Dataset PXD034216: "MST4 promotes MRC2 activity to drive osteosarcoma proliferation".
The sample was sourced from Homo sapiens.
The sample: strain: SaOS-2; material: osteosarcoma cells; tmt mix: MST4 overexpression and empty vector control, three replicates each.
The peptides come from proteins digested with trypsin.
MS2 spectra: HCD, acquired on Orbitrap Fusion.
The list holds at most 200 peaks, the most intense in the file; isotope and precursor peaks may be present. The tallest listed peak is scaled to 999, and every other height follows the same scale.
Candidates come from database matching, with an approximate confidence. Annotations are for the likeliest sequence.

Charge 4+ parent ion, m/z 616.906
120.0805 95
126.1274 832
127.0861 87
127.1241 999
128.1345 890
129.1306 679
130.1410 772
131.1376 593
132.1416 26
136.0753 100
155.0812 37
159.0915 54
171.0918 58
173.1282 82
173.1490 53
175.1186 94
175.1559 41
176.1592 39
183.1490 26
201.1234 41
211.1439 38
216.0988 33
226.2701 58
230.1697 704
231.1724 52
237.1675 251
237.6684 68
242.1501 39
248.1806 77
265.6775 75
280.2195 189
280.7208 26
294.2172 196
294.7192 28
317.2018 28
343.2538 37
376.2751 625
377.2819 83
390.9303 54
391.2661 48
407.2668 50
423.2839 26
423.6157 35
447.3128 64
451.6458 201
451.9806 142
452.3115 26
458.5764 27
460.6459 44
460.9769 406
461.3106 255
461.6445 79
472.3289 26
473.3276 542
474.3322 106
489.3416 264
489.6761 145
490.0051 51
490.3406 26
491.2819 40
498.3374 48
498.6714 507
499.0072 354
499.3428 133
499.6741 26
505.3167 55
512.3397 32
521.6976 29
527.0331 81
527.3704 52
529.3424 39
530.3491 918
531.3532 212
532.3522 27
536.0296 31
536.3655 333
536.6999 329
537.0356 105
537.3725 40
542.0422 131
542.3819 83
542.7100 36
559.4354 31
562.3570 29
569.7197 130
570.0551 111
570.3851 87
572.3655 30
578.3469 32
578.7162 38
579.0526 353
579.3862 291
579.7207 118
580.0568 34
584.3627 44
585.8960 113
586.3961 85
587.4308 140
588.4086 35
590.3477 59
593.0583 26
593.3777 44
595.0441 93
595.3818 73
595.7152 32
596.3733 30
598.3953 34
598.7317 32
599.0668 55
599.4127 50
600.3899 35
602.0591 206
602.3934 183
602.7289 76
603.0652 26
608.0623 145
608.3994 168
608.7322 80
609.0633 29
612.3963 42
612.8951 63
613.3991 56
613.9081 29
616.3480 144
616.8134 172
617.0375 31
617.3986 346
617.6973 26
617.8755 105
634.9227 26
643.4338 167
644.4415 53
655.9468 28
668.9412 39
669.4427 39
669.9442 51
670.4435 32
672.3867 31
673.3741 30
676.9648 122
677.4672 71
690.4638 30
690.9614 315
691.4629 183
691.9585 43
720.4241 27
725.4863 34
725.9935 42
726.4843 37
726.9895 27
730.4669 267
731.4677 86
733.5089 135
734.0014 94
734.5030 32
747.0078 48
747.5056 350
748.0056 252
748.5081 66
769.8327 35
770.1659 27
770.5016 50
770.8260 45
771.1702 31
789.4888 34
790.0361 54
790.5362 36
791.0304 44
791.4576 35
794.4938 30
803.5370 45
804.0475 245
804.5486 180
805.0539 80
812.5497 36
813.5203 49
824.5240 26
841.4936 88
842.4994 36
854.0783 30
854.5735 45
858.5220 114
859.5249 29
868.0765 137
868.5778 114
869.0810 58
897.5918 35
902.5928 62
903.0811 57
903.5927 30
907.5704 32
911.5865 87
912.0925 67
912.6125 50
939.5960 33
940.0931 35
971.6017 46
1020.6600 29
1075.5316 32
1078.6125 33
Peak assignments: y1+ +K(tmt) = 376.28, y2+ +P = 473.33, y2++ = 237.17, y3+ +G = 530.35, y3++ = 265.68, y4+ +L = 643.43, y5+ +S = 730.47, y6+ +Q = 858.52, y7+ +L = 971.60, y13++ = 939.60, b1+ +(tmt)-K(tmt) = 587.43, b1++ = 294.22, b3+ +PE = 813.52, b3++ = 407.27, b4++ +K(tmt) = 585.90, b4+++ = 390.93, b5+++ +P = 423.28, b6++ +L = 690.96, b6+++ = 460.98, b7++ +I = 747.51, b7+++ = 498.67, b8++ +L = 804.05, b8+++ = 536.37, b9++ +Q = 868.08, b9+++ = 579.05, b10++ +S = 911.59, b10+++ = 608.06, y3-H2O+ = 512.34, y6-NH3+ = 841.49, b10-H2O++ = 902.59, b10-NH3++ = 903.08, a1+ = 559.44, precursor-H2O++++ = 612.40, internal-GP-CO = 127.09, internal-GP = 155.08, internal-SL-CO = 173.13, internal-PL-CO = 183.15, internal-SL = 201.12, internal-PL = 211.14, internal-QS = 216.10, internal-LQ = 242.15, internal-PEK(tmt) = 584.36, internal-PEK(tmt)PL = 794.49, intact tag = 230.17, reporter ion = 126.13, reporter ion = 127.12, reporter ion = 128.13, reporter ion = 129.13, reporter ion = 130.14, reporter ion = 131.14, reporter ion iso1 = 132.14, intact tag iso1 = 231.17, y2++ iso1 = 237.67, b1++ iso1 = 294.72, y1+ iso1 = 377.28, b4+++ iso1 = 391.27, b5+++ iso1 = 423.62, b6+++ iso1 = 461.31, b6+++ iso2 = 461.64, y2+ iso1 = 474.33, b7+++ iso1 = 499.01, b7+++ iso2 = 499.34, b7+++ iso3 = 499.67, y3+ iso1 = 531.35, y3+ iso2 = 532.35, b8+++ iso1 = 536.70, b8+++ iso2 = 537.04, b8+++ iso3 = 537.37, b9+++ iso1 = 579.39, b9+++ iso2 = 579.72, b9+++ iso3 = 580.06, b4++ iso1 = 586.40, b10+++ iso1 = 608.40, b10+++ iso2 = 608.73, b10+++ iso3 = 609.06, y4+ iso1 = 644.44, b6++ iso1 = 691.46, b6++ iso2 = 691.96, y5+ iso1 = 731.47, b7++ iso1 = 748.01, b7++ iso2 = 748.51, b8++ iso1 = 804.55, b8++ iso2 = 805.05, y6-NH3+ iso1 = 842.50, y6+ iso1 = 859.52, b9++ iso1 = 868.58, b9++ iso2 = 869.08, b10++ iso1 = 912.09, y13++ iso1 = 940.09
What it could be:
1. (tmt)-K(tmt)PEK(tmt)PLILQSLGPK(tmt) (confident)
Modified residues: a TMT 6/10/11-plex tag on the N-terminus, a TMT 6/10/11-plex tag on K1, a TMT 6/10/11-plex tag on K4 and a TMT 6/10/11-plex tag on K14; Formula: C104[13C]16H206N22[15N]4O27; Explained intensity: 71%; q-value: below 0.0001; Protein: CD2-associated protein (CD2AP, Q9Y5K6)